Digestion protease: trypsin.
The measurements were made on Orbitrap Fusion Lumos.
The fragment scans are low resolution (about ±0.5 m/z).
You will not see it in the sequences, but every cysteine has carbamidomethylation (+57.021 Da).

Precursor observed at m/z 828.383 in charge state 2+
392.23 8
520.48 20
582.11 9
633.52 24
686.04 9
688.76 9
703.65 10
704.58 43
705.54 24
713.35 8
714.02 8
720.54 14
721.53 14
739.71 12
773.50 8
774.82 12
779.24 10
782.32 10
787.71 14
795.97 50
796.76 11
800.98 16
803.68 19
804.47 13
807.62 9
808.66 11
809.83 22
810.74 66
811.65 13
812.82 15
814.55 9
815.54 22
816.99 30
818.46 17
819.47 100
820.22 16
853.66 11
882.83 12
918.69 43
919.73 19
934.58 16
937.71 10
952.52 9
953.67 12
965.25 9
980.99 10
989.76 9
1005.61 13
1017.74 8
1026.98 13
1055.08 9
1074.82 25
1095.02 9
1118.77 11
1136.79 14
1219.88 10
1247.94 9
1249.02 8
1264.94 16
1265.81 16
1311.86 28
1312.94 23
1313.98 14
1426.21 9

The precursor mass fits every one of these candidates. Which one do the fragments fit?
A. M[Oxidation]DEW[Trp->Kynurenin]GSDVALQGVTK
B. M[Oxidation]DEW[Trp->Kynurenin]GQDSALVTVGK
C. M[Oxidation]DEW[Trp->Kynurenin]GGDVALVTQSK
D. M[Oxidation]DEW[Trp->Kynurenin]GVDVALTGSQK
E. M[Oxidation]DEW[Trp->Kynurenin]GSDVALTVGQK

D. A count of matched b and y ions gives 6 for A, 6 for B, 7 for C, 13 for D and 6 for E.

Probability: 90%
What each peak is: {"y(5)": 520.48, "y(6)": 633.52, "y(7)": 704.58, "y(8)": 803.68, "y(9)": 918.69, "y(10)": 1017.74, "y(11)": 1074.82, "y(12)": 1264.94, "b(3)": 392.23, "b(8)": 952.52, "b(10)": 1136.79, "b(6)-H2O": 720.54, "b(8)-H2O": 934.58, "b(9)-H2O": 1005.61, "precursor-H2O 2+": 819.47, "y(7) isotope": 705.54, "y(9) isotope": 919.73, "y(12) isotope": 1265.81}